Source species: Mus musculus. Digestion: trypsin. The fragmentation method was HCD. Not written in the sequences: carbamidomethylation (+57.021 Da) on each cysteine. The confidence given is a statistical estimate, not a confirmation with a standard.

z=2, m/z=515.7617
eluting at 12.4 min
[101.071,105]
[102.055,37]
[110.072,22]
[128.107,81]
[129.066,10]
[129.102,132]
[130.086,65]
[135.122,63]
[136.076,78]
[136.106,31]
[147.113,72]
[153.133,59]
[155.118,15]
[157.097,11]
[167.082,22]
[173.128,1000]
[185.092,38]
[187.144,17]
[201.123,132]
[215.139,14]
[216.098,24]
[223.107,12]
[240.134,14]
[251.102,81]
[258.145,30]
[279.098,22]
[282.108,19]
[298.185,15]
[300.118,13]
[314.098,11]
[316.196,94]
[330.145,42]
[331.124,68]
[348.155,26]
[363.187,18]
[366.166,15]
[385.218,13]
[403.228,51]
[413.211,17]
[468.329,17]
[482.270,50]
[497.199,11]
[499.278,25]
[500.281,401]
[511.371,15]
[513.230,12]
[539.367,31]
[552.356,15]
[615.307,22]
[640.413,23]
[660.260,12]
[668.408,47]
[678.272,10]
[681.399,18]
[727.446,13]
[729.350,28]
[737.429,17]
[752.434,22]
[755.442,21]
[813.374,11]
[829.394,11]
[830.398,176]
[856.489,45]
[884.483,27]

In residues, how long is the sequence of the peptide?
It contains 9 residues.

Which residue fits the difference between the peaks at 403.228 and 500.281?
Difference 97.053, in line with proline (P) (residue mass 97.053).

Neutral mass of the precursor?
1029.509 Da, obtained as 2 × (m/z − 1.00728).

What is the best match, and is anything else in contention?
{"TVTNDPSYK[Label:13C(6)]": "99%"}

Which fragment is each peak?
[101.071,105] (n/a)
[102.055,37] (n/a)
[110.072,22] (n/a)
[128.107,81] (n/a)
[129.066,10] (n/a)
[129.102,132] (n/a)
[130.086,65] (n/a)
[135.122,63] (y1-H2O)
[136.076,78] (imm(Y))
[136.106,31] (y1-NH3)
[147.113,72] (n/a)
[153.133,59] (y1)
[155.118,15] (n/a)
[157.097,11] (int(PS-CO))
[167.082,22] (int(PS-H2O))
[173.128,1000] (a2)
[185.092,38] (int(PS))
[187.144,17] (n/a)
[201.123,132] (b2)
[215.139,14] (n/a)
[216.098,24] (int(TN))
[223.107,12] (int(SY-CO))
[240.134,14] (n/a)
[251.102,81] (int(SY))
[258.145,30] (n/a)
[279.098,22] (n/a)
[282.108,19] (int(DPS-H2O))
[298.185,15] (y2-H2O)
[300.118,13] (int(DPS))
[314.098,11] (n/a)
[316.196,94] (y2)
[330.145,42] (int(PSY-H2O))
[331.124,68] (int(TND))
[348.155,26] (int(PSY))
[363.187,18] (n/a)
[366.166,15] (n/a)
[385.218,13] (y3-H2O)
[403.228,51] (y3)
[413.211,17] (n/a)
[468.329,17] (n/a)
[482.270,50] (y4-H2O)
[497.199,11] (n/a)
[499.278,25] (n/a)
[500.281,401] (y4)
[511.371,15] (n/a)
[513.230,12] (b5-H2O)
[539.367,31] (n/a)
[552.356,15] (n/a)
[615.307,22] (y5)
[640.413,23] (n/a)
[660.260,12] (n/a)
[668.408,47] (n/a)
[678.272,10] (n/a)
[681.399,18] (n/a)
[727.446,13] (n/a)
[729.350,28] (y6)
[737.429,17] (n/a)
[752.434,22] (n/a)
[755.442,21] (n/a)
[813.374,11] (y7-NH3)
[829.394,11] (n/a)
[830.398,176] (y7)
[856.489,45] (n/a)
[884.483,27] (n/a)

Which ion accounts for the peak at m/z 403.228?
m/z 403.228: y3, the last 3 residues (SYK), charge 1+.

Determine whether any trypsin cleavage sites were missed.
No missed sites.